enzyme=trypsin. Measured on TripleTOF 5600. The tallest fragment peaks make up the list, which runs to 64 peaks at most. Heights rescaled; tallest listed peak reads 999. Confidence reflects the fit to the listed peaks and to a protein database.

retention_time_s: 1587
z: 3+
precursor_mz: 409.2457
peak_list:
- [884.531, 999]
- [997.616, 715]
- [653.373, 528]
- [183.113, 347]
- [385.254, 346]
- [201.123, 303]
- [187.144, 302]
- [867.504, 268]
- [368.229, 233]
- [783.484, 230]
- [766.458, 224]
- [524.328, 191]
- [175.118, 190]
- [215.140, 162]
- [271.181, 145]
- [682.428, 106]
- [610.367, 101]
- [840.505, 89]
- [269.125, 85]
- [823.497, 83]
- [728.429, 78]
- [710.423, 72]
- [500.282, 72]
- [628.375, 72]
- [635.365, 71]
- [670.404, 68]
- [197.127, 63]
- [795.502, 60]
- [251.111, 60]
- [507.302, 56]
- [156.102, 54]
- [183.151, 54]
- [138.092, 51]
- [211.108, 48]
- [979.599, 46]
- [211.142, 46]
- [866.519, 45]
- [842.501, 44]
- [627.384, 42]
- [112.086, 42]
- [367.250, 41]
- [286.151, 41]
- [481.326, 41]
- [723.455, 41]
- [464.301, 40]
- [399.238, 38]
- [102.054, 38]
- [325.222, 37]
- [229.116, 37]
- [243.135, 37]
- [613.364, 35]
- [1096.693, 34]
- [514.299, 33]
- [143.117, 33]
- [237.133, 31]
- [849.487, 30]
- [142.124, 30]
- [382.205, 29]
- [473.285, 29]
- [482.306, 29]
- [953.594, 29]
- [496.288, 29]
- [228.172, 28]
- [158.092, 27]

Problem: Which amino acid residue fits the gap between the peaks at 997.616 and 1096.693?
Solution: The gap equals 99.077 and corresponds to valine (V), which has a residue mass of 99.068.

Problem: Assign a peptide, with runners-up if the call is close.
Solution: EVITLERPLR
Est. probability: 0.99

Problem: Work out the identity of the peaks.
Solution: y7 (884.531), y8 (997.616), y5-NH3 (653.373), y3 (385.254), a2 (201.123), internal IT-CO (187.144), y7-NH3 (867.504), y3-NH3 (368.229), y6 (783.484), y6-NH3 (766.458), y4-NH3 (524.328), y1 (175.118), internal IT (215.140), y4²⁺ (271.181), internal TLER (500.282), y5 (670.404), internal IT-H2O (197.127), internal PL-CO (183.151), b2-H2O (211.108), y8-H2O (979.599), internal PL (211.142), y7-H2O (866.519), Imm-R-NH3 (112.086), internal ER (286.151), internal LER (399.238), a1 (102.054), b2 (229.116), internal LE (243.135), p²⁺ (613.364), y9 (1096.693), internal LERP (496.288), y1-NH3 (158.092)

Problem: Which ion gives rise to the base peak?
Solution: The annotation at m/z 884.531 is y7, which stands for the last 7 residues (TLERPLR), charge 1+.

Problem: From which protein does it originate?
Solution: Phospholipid scramblase (LOC100341111, U3KMI1), residues 205 to 214; it is shared, with other genes numbering 1.

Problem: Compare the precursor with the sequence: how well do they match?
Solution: -3.1 ppm, based on a calculated m/z of 409.2470.